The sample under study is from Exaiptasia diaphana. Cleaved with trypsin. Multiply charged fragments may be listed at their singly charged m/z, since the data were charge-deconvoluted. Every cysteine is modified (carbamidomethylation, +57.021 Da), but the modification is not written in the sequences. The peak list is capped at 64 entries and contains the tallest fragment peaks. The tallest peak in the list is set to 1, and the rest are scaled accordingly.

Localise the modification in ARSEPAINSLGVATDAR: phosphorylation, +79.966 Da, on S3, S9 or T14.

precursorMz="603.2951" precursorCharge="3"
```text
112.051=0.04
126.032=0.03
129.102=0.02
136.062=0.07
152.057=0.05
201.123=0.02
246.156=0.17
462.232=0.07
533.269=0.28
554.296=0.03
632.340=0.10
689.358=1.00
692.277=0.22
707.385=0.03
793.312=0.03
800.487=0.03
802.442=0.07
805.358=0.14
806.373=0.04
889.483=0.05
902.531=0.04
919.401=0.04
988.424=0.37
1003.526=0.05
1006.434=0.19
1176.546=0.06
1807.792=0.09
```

With the modification on S3 there is a fit to b(6) at 692.277, b(7) at 805.358 and y(9) at 889.483; with it on S9 there is not. With the modification on S3 there is a fit to y(5) at 533.269, y(7) at 689.358 and b(6) at 692.277; with it on T14 there is not. The modification is on S3: ARS[+79.9663]EPAINSLGVATDAR.

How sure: 99%
Peak labels:
201.123,internal SL
246.156,y(2)
462.232,y(4)
533.269,y(5)
632.340,y(6)
689.358,y(7)
692.277,b(6)
707.385,b(7)-H3PO4
802.442,y(8)
805.358,b(7)
889.483,y(9)
919.401,b(8)
988.424,b(9)-H2O
1003.526,y(10)
1006.434,b(9)
1176.546,b(11)